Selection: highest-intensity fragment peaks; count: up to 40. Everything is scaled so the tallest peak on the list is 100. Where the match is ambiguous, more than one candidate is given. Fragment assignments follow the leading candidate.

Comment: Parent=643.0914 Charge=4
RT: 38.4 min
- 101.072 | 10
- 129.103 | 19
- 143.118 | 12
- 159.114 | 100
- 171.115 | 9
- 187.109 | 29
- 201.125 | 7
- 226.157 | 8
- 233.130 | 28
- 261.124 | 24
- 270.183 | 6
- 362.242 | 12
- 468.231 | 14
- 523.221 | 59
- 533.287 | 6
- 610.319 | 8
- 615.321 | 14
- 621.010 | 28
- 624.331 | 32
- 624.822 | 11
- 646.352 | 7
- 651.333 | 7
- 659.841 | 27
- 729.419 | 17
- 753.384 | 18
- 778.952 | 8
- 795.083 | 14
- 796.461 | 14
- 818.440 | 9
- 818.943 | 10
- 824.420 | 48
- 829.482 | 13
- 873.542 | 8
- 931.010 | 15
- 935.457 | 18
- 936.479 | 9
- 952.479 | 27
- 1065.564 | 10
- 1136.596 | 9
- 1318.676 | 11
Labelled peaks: y3 +KSK (362.242); y6 +EFD (753.384); y7 +A (824.420); y8 +Q (952.479); y9 +I (1065.564); y9++ (533.287); y10 +A (1136.596); y15++ (818.440); y17++ +PK (931.010); y17+++ (621.010); y21+++ (795.083); b2 +SV (187.109); y1-H2O (129.103); y8-NH3 (935.457); y8-NH3++ (468.231); a2 (159.114); int. VT (201.125); int. PK (226.157); int. PY-CO (233.130); int. PY (261.124); int. PYFD (523.221); Imm-Q (101.072); y15++ isotope (818.943)
Shortlist:
#1 SVPYFDPKLDVTAAIQAEFDKSK (90%)
PTMs: none
Calculated monoisotopic mass: 2568.3112 Da
Mass error: +9.8 ppm
Share of listed intensity explained: 71%
Bonds covered: 9 of 22
Protein: Molecular chaperone Skp (C3Y92_03375, A0A4P6HIT8)
Precursor neutral mass: 2568.336 Da

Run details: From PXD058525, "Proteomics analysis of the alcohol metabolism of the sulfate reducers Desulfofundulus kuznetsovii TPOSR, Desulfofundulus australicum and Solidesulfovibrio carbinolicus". Conditions of this sample: material: cells; genotype: wild type; treatment: electron donor: ethanol; dose: 20 mM; medium: sulfate basal medium with cobalt and vitamin B12; time: mid-exponential phase. Enzymatic digestion was performed using trypsin. Which instrument and fragmentation? Orbitrap Exploris 480 and HCD.